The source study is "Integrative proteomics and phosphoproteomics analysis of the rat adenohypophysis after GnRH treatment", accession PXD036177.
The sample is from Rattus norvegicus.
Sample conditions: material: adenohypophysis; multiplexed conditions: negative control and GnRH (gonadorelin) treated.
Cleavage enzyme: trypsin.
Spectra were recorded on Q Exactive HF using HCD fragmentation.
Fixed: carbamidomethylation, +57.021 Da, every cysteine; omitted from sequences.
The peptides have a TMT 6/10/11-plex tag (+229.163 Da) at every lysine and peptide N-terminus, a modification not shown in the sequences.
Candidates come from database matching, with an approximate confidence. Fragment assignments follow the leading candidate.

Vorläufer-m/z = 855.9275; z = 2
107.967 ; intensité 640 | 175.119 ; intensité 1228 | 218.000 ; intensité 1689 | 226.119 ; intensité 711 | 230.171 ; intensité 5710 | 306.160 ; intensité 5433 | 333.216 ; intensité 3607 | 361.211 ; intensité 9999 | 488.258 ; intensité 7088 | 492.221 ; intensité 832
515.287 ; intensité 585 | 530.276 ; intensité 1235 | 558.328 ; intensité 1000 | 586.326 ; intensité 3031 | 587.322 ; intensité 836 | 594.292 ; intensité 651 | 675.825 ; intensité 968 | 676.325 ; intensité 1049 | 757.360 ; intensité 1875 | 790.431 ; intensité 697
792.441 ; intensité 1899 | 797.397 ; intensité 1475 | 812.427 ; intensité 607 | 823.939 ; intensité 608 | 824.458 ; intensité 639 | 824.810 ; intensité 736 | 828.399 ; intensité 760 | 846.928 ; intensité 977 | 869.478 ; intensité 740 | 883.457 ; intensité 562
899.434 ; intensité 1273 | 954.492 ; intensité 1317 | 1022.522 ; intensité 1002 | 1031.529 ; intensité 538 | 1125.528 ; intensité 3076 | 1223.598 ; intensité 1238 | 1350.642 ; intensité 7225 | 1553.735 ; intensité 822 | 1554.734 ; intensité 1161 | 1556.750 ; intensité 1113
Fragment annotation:
175.12 y1 +R
488.26 y6
757.36 y9 +PGD
828.40 y10 +A
899.43 y11 +A
1125.53 y13 +PE
1350.64 y16 +PGA
675.83 y16^2
361.21 b1 +M
515.29 b3 +PG
586.33 b4 +A
812.43 b6 +PE
883.46 b7 +A
954.49 b8 +A
1223.60 b11 +PGD
333.22 a1
558.33 a4
846.93 parent-18^2
226.12 internal-PGA
230.17 cleaved tag
676.33 y16^2 M+1
Suggested sequence: MPGAPEAAPGDGAGAGR [firm]
Modified residues: only the fixed ones | Precursor mass error: +2.7 ppm | Explained intensity: 70% | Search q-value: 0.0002 | Protein match: Rho-associated protein kinase 2 (Rock2, A0A8I6A7C5) | Location: 10-26 | Order not fixed by the main ion series: P2-G3, P5-E6, P9-D11, G12-G16